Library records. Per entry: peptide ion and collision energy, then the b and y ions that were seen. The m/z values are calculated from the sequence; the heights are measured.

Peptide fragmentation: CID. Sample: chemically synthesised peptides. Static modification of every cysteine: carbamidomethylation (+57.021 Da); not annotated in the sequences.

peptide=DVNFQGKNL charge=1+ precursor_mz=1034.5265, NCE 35
329.146 11 b(3)+
374.240 6 y(3)+
431.261 26 y(4)+
476.214 29 b(4)+
559.320 11 y(5)+
604.273 20 b(5)+
661.294 29 b(6)+
706.388 22 y(6)+
789.389 25 b(7)+
820.431 41 y(7)+
903.432 100 b(8)+
919.500 51 y(8)+

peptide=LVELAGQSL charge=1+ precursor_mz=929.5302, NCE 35
342.202 10 b(3)+
347.193 2 y(3)+
404.214 2 y(4)+
455.286 11 b(4)+
475.251 16 y(5)+
526.324 47 b(5)+
583.345 22 b(6)+
588.335 25 y(6)+
711.404 100 b(7)+
717.378 27 y(7)+
798.436 96 b(8)+
816.446 2 y(8)+

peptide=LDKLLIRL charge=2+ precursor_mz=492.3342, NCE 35
229.118 6 b(2)+
288.203 12 y(2)+
348.736 2 b(6)++
357.213 16 b(3)+
378.279 96 y(6)++
401.287 35 y(3)+
426.787 72 b(7)++
435.792 50 y(7)++
470.297 86 b(4)+
514.371 100 y(4)+
583.381 15 b(5)+
627.455 91 y(5)+
696.465 7 b(6)+
755.550 12 y(6)+
852.567 5 b(7)+
870.577 5 y(7)+

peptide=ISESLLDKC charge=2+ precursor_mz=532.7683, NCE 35
179.048 41 y(1)+
201.123 38 b(2)+
268.131 2 y(4)++
307.143 47 y(2)+
324.673 2 y(5)++
330.166 9 b(3)+
417.198 26 b(4)+
422.170 100 y(3)+
432.710 15 y(7)++
443.748 4 b(8)++
476.226 8 y(8)++
535.254 3 y(4)+
643.366 27 b(6)+
648.339 45 y(5)+
735.371 86 y(6)+
758.393 32 b(7)+
864.413 90 y(7)+
886.488 66 b(8)+
951.445 53 y(8)+

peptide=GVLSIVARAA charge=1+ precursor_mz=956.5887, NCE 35
317.193 2 y(3)+
357.213 4 b(4)+
388.230 2 y(4)+
470.297 6 b(5)+
487.299 4 y(5)+
569.366 4 b(6)+
600.383 5 y(6)+
640.403 6 b(7)+
687.415 5 y(7)+
796.504 100 b(8)+
800.499 3 y(8)+
867.541 55 b(9)+
899.567 2 y(9)+

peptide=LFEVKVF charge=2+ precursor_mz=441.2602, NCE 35
166.086 5 y(1)+
261.160 44 b(2)+
265.155 2 y(2)+
384.718 5 y(6)++
390.202 7 b(3)+
393.250 4 y(3)+
489.271 3 b(4)+
492.318 18 y(4)+
617.366 1 b(5)+
621.361 100 y(5)+
716.434 9 b(6)+
768.429 9 y(6)+

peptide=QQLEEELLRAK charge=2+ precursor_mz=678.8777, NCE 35
374.251 50 y(3)+
487.335 25 y(4)+
600.419 50 y(5)+
605.825 100 b(10)++
729.462 50 y(6)+
858.504 75 y(7)+
987.547 50 y(8)+
1100.631 50 y(9)+

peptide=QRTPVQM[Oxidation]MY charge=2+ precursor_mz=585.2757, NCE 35
182.081 9 y(1)+
285.167 10 b(2)+
313.122 20 y(2)+
386.215 13 b(3)+
429.219 47 b(7)++
460.157 29 y(3)+
483.267 1 b(4)+
494.739 100 b(8)++
521.246 3 y(8)++
687.284 1 y(5)+
710.394 30 b(6)+
784.337 18 y(6)+
857.430 26 b(7)+
885.384 16 y(7)+
988.470 10 b(8)+

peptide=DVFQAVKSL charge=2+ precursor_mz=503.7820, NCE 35
215.103 15 b(2)+
219.134 46 y(2)+
347.229 69 y(3)+
362.171 10 b(3)+
394.719 8 b(7)++
396.734 58 y(7)++
438.235 17 b(8)++
446.297 26 y(4)+
490.230 10 b(4)+
517.334 22 y(5)+
561.267 23 b(5)+
645.393 17 y(6)+
660.335 100 b(6)+
788.430 39 b(7)+
792.461 31 y(7)+
875.462 35 b(8)+

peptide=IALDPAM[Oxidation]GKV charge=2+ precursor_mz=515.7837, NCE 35
185.128 36 b(2)+
246.181 2 y(2)+
261.141 2 y(5)++
298.213 18 b(3)+
303.203 7 y(3)+
309.668 13 y(6)++
367.181 3 y(7)++
413.239 69 b(4)+
423.723 52 y(8)++
450.238 9 y(4)+
457.244 42 b(9)++
459.242 12 y(9)++
581.329 4 b(6)+
618.328 99 y(6)+
728.365 9 b(7)+
733.355 67 y(7)+
785.386 5 b(8)+
846.439 100 y(8)+
913.481 7 b(9)+
917.476 14 y(9)+

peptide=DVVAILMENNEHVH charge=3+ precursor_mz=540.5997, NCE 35
215.103 13 b(2)+
314.171 6 b(3)+
375.170 2 y(6)++
385.208 5 b(4)+
439.691 4 y(7)++
498.292 9 b(5)+
505.211 15 y(8)++
521.247 3 y(4)+
561.753 15 y(9)++
611.376 4 b(6)+
618.296 13 y(10)++
653.814 34 y(11)++
703.348 100 y(12)++
732.861 2 b(13)++
742.417 1 b(7)+